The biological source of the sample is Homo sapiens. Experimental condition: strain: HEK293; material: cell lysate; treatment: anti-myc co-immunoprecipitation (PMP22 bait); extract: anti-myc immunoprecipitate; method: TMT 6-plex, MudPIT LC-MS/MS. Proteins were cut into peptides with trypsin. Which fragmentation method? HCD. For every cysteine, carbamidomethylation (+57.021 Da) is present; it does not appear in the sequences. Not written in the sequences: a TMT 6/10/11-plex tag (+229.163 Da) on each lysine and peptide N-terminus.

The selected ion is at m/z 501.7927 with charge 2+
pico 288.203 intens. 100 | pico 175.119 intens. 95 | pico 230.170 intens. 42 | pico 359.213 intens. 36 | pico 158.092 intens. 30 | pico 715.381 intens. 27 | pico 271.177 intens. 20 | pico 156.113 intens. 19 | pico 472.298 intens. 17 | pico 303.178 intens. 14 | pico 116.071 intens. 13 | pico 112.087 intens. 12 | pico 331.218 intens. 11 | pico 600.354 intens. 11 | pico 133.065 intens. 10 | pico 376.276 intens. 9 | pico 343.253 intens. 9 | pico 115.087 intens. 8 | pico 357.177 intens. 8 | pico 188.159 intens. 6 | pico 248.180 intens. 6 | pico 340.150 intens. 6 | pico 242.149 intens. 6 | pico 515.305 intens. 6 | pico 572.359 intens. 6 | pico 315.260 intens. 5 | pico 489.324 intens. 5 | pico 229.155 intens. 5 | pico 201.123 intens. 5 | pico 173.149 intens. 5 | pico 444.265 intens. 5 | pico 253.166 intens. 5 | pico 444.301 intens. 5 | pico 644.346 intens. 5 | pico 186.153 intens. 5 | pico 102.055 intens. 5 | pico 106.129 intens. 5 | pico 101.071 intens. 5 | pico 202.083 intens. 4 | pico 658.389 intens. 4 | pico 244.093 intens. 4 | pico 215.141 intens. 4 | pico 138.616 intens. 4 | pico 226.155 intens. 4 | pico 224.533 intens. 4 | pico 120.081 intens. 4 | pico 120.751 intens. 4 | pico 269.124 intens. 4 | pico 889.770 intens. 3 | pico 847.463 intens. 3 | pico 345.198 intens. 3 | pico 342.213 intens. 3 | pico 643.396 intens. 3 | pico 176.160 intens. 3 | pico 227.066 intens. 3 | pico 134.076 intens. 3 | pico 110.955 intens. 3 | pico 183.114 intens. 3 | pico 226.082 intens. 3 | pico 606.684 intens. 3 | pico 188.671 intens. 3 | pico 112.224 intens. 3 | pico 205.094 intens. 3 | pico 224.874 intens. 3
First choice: DVAEALR (98%)
Mods: only the fixed ones | Chemical formula: C40[13C]4H76N11[15N]O14 | Calculated monoisotopic mass: 1001.5708 Da | Intensity explained: 52% | Bond coverage: 6 of 6 | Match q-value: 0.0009 | Observed mass: 1001.571 Da | Residues whose order the peaks leave open: none
Ion assignments:
pico 288.203 intens. 100 <y2+> | pico 175.119 intens. 95 <y1+> | pico 230.170 intens. 42 <intact tag> | pico 359.213 intens. 36 <unassigned> | pico 158.092 intens. 30 <y1-NH3+> | pico 715.381 intens. 27 <b5+> | pico 271.177 intens. 20 <y2-NH3+> | pico 156.113 intens. 19 <unassigned> | pico 472.298 intens. 17 <unassigned> | pico 303.178 intens. 14 <unassigned> | pico 116.071 intens. 13 <unassigned> | pico 112.087 intens. 12 <Imm-R-NH3> | pico 331.218 intens. 11 <unassigned> | pico 600.354 intens. 11 <unassigned> | pico 133.065 intens. 10 <unassigned> | pico 376.276 intens. 9 <unassigned> | pico 343.253 intens. 9 <unassigned> | pico 115.087 intens. 8 <unassigned> | pico 357.177 intens. 8 <unassigned> | pico 188.159 intens. 6 <unassigned> | pico 248.180 intens. 6 <unassigned> | pico 340.150 intens. 6 <unassigned> | pico 242.149 intens. 6 <unassigned> | pico 515.305 intens. 6 <b3+> | pico 572.359 intens. 6 <unassigned> | pico 315.260 intens. 5 <unassigned> | pico 489.324 intens. 5 <unassigned> | pico 229.155 intens. 5 <unassigned> | pico 201.123 intens. 5 <unassigned> | pico 173.149 intens. 5 <unassigned> | pico 444.265 intens. 5 <b2+> | pico 253.166 intens. 5 <unassigned> | pico 444.301 intens. 5 <unassigned> | pico 644.346 intens. 5 <b4+> | pico 186.153 intens. 5 <unassigned> | pico 102.055 intens. 5 <Imm-E> | pico 106.129 intens. 5 <unassigned> | pico 101.071 intens. 5 <unassigned> | pico 202.083 intens. 4 <unassigned> | pico 658.389 intens. 4 <y6+> | pico 244.093 intens. 4 <unassigned> | pico 215.141 intens. 4 <unassigned> | pico 138.616 intens. 4 <unassigned> | pico 226.155 intens. 4 <unassigned> | pico 224.533 intens. 4 <unassigned> | pico 120.081 intens. 4 <unassigned> | pico 120.751 intens. 4 <unassigned> | pico 269.124 intens. 4 <unassigned> | pico 889.770 intens. 3 <unassigned> | pico 847.463 intens. 3 <unassigned> | pico 345.198 intens. 3 <b1+> | pico 342.213 intens. 3 <y3-NH3+> | pico 643.396 intens. 3 <unassigned> | pico 176.160 intens. 3 <unassigned> | pico 227.066 intens. 3 <unassigned> | pico 134.076 intens. 3 <unassigned> | pico 110.955 intens. 3 <unassigned> | pico 183.114 intens. 3 <unassigned> | pico 226.082 intens. 3 <unassigned> | pico 606.684 intens. 3 <unassigned> | pico 188.671 intens. 3 <unassigned> | pico 112.224 intens. 3 <unassigned> | pico 205.094 intens. 3 <unassigned> | pico 224.874 intens. 3 <unassigned>